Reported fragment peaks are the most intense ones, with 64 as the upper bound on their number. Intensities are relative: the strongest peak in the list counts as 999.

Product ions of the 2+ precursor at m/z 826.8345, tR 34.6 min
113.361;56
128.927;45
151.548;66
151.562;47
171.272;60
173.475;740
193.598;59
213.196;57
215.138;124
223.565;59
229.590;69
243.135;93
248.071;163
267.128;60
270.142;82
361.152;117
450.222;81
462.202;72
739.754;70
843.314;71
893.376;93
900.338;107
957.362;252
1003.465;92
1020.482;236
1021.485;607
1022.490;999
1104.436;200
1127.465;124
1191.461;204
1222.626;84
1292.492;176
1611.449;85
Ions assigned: 450.222 [y4], 843.314 [y7 +MDM(ox)], 900.338 [y8 +G], 957.362 [y9 +G], 1104.436 [y10 +F], 1191.461 [y11 +S], 1292.492 [y12 +T], 248.071 [b2 +SC(cam)], 361.152 [b3 +L], 462.202 [b4 +T], 1127.465 [y11-64]
Assignment: SC(cam)LTSFGGMDM(ox)TSDK
P(correct): 55%
Also possible: SC(cam)LTSFGGM(ox)DMTSDK, 40%
Source protein: Small ribosomal subunit protein eS1 (rps1a, B6K2Q6); Taxon: Schizosaccharomyces japonicus; Observed mass: 1651.654 Da

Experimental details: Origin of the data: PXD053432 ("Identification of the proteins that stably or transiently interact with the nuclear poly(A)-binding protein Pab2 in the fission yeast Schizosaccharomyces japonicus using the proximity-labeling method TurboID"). Taxonomy: Schizosaccharomyces japonicus. Conditions of this sample: material: vegetative cells; genotype: parental strain (untagged); treatment: no bait (parental control); extract: streptavidin enrichment of biotinylated proteins. enzyme=trypsin. Spectra were acquired by HCD fragmentation; the instrument was Orbitrap Fusion.